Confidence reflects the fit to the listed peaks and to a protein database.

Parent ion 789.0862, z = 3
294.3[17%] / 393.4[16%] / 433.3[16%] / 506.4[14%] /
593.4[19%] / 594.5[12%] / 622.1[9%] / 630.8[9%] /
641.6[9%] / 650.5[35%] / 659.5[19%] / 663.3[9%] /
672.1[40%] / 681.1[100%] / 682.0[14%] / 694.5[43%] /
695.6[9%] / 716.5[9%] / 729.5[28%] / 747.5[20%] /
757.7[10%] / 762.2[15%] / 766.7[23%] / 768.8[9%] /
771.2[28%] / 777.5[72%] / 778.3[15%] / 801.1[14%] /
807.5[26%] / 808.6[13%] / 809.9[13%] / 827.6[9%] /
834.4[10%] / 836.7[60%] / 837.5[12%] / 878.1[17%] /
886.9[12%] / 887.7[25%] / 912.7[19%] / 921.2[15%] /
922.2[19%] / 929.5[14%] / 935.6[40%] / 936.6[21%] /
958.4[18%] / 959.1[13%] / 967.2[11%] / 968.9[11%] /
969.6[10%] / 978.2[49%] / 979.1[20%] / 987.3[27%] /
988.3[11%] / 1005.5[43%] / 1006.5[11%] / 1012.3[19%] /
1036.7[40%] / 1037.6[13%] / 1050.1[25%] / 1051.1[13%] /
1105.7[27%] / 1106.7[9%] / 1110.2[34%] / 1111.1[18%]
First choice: TM[+15.9949]ALGGTVSGNPGTGLQITSIVFK, 0.99
Molecular formula: C103H173N27O34S
Precursor error: +0.4 ppm
Bonds covered: 14 of 23
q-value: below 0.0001
Order not shown by the fragments: T1-L4, G5-V8, G10-N11, P12-T14
Explained peaks: 294.3 is y(2), 393.4 is y(3), 433.3 is b(4), 506.4 is y(4), 593.4 is y(5), 630.8 is b(14)(2+), 650.5 is b(15)-H2O(2+), 659.5 is b(15)(2+), 672.1 is y(13)-H2O(2+), 681.1 is y(13)(2+), 694.5 is y(6), 695.6 is y(6) M+1, 747.5 is b(8), 766.7 is y(15)(2+), 807.5 is y(7), 808.6 is y(7) M+1, 827.6 is b(18)-H2O(2+), 834.4 is b(9), 836.7 is b(18)(2+), 878.1 is b(19)-H2O(2+), 935.6 is y(8), 936.6 is y(8) M+1, 967.2 is y(20)(2+), 978.2 is b(21)-H2O(2+), 987.3 is b(21)(2+), 1005.5 is b(11), 1006.5 is b(11) M+1, 1036.7 is b(22)(2+), 1105.7 is y(10), 1106.7 is y(10) M+1, 1110.2 is b(23)(2+)

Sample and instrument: The study covers Bathymodiolus thermophilus and Bathymodiolus azoricus. Sample details: material: gill tissue. The protease here was trypsin. Fragments were measured at unit resolution, so match them within 0.5 m/z.